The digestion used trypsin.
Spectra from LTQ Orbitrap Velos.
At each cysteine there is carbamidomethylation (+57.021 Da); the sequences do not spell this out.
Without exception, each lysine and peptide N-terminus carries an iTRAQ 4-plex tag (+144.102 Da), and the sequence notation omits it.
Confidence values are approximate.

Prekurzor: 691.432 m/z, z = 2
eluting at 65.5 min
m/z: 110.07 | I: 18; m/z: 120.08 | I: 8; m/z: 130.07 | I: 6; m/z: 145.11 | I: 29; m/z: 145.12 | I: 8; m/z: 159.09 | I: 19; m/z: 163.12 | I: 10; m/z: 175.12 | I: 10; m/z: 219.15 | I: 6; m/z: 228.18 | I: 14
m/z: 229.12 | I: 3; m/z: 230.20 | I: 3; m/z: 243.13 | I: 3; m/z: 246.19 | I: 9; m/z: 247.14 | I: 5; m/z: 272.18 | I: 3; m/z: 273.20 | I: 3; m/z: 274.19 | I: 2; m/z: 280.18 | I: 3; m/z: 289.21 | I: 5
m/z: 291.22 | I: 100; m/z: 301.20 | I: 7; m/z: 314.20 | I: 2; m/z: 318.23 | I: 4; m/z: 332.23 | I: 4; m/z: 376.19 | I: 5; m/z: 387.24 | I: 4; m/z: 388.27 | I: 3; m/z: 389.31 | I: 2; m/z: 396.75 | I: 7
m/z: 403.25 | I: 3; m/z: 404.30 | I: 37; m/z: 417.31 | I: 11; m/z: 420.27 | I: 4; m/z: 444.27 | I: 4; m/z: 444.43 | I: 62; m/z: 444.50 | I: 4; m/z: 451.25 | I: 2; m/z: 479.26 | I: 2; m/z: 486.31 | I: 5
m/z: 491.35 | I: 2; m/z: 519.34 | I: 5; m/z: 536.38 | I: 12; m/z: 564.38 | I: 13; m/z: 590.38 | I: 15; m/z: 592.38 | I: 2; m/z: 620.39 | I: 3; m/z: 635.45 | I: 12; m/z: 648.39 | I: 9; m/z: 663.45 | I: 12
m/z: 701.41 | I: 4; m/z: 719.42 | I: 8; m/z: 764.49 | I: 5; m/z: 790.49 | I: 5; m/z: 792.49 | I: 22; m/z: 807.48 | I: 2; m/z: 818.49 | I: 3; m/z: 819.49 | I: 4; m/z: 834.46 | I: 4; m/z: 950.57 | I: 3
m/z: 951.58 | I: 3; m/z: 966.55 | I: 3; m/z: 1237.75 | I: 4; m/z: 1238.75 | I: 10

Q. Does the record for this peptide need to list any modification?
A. No reportable modification.

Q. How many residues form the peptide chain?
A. Residue count: 7.

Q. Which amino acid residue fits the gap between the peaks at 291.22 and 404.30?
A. Measured gap 113.08 versus residue mass 113.08: a match to leucine or isoleucine (L/I).

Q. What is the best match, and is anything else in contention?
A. KFVEWLK
Certainty: high, 99%

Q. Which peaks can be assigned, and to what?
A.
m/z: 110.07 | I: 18 ?; m/z: 120.08 | I: 8 imm. F; m/z: 130.07 | I: 6 ?; m/z: 145.11 | I: 29 tag ion; m/z: 145.12 | I: 8 ?; m/z: 159.09 | I: 19 imm. W; m/z: 163.12 | I: 10 ?; m/z: 175.12 | I: 10 ?; m/z: 219.15 | I: 6 internal FV-CO; m/z: 228.18 | I: 14 ?
m/z: 229.12 | I: 3 internal VE; m/z: 230.20 | I: 3 ?; m/z: 243.13 | I: 3 ?; m/z: 246.19 | I: 9 ?; m/z: 247.14 | I: 5 internal FV; m/z: 272.18 | I: 3 ?; m/z: 273.20 | I: 3 y1-H2O; m/z: 274.19 | I: 2 y1-NH3; m/z: 280.18 | I: 3 ?; m/z: 289.21 | I: 5 ?
m/z: 291.22 | I: 100 y1; m/z: 301.20 | I: 7 ?; m/z: 314.20 | I: 2 ?; m/z: 318.23 | I: 4 ?; m/z: 332.23 | I: 4 ?; m/z: 376.19 | I: 5 internal FVE; m/z: 387.24 | I: 4 ?; m/z: 388.27 | I: 3 ?; m/z: 389.31 | I: 2 a1; m/z: 396.75 | I: 7 b4++
m/z: 403.25 | I: 3 ?; m/z: 404.30 | I: 37 y2; m/z: 417.31 | I: 11 b1; m/z: 420.27 | I: 4 ?; m/z: 444.27 | I: 4 ?; m/z: 444.43 | I: 62 ?; m/z: 444.50 | I: 4 ?; m/z: 451.25 | I: 2 ?; m/z: 479.26 | I: 2 ?; m/z: 486.31 | I: 5 ?
m/z: 491.35 | I: 2 ?; m/z: 519.34 | I: 5 ?; m/z: 536.38 | I: 12 a2; m/z: 564.38 | I: 13 b2; m/z: 590.38 | I: 15 y3; m/z: 592.38 | I: 2 ?; m/z: 620.39 | I: 3 ?; m/z: 635.45 | I: 12 a3; m/z: 648.39 | I: 9 ?; m/z: 663.45 | I: 12 b3
m/z: 701.41 | I: 4 y4-H2O; m/z: 719.42 | I: 8 y4; m/z: 764.49 | I: 5 a4; m/z: 790.49 | I: 5 ?; m/z: 792.49 | I: 22 b4; m/z: 807.48 | I: 2 ?; m/z: 818.49 | I: 3 y5; m/z: 819.49 | I: 4 ?; m/z: 834.46 | I: 4 ?; m/z: 950.57 | I: 3 ?
m/z: 951.58 | I: 3 ?; m/z: 966.55 | I: 3 ?; m/z: 1237.75 | I: 4 ?; m/z: 1238.75 | I: 10 ?

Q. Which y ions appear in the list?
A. y1, y2, y3, y4 and y5.

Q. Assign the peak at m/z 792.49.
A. m/z 792.49 is assigned as b4, that is, the first 4 residues (KFVE), charge 1+.

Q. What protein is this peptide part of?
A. eIF5-mimic protein 2 (BZW1, Q7L1Q6), residues 399 to 405.

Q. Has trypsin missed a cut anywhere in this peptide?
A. Uncut after K1; total 1.